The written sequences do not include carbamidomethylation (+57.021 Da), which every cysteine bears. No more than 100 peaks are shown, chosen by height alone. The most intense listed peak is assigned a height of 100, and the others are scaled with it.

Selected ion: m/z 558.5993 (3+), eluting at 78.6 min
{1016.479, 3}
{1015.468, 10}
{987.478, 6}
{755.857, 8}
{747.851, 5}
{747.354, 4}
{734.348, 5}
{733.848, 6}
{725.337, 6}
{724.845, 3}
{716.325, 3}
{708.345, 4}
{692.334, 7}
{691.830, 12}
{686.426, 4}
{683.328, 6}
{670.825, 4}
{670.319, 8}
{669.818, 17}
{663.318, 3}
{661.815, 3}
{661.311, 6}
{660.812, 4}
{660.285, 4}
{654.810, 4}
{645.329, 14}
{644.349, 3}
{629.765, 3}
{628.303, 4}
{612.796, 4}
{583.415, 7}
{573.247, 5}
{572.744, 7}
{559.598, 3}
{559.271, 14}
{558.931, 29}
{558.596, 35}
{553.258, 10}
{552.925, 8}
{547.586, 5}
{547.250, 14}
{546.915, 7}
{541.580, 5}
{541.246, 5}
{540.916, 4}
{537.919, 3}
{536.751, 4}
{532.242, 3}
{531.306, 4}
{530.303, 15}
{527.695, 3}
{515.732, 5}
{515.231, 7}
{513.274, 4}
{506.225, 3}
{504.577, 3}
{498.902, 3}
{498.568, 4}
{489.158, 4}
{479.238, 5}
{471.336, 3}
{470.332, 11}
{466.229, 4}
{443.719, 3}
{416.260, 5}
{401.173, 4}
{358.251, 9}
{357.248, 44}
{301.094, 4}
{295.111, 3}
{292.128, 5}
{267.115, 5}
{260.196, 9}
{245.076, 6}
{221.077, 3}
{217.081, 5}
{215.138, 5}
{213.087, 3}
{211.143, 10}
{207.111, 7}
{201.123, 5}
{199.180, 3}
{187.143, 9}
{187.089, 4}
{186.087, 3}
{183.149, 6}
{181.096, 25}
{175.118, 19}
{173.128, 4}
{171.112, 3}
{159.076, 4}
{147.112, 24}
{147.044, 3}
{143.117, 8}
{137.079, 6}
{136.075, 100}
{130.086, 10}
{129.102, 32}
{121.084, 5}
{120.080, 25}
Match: YQGTILSIDDNLQR with a potassium ion in place of a proton (+37.956 Da) (unlocalised)
Estimated confidence: 90%
Precursor neutral mass: 1672.776 Da
Fragment matches: 136.075 immonium Y; 558.596 parent^3+; 558.931 parent^3+ 13C; 175.118 y1; 530.303 y4; 645.329 y5; 547.250 y9-H2O^2+; 691.830 y12^2+; 553.258 parent-NH3^3+ 13C; 552.925 parent-NH3^3+; 755.857 y13^2+; 692.334 y12^2+ 13C; 137.079 immonium Y 13C; 683.328 y12-NH3^2+; 292.128 b2; 747.851 y13-NH3^2+ 13C; 416.260 y3; 513.274 y4-NH3; 654.810 y11-NH3^2+; 531.306 y4 13C; 747.354 y13-NH3^2+; 628.303 y5-NH3; 612.796 y10^2+; 663.318 y11^2+

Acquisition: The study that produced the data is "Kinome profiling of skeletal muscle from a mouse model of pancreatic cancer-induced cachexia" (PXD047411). The sample was prepared from Mus musculus. Sample details: strain: C57BL/6J; material: quadriceps muscle; extract: multiplexed kinase inhibitor bead enrichment. Protein cleavage by trypsin. Instrument: Q Exactive HF (fragmentation by HCD).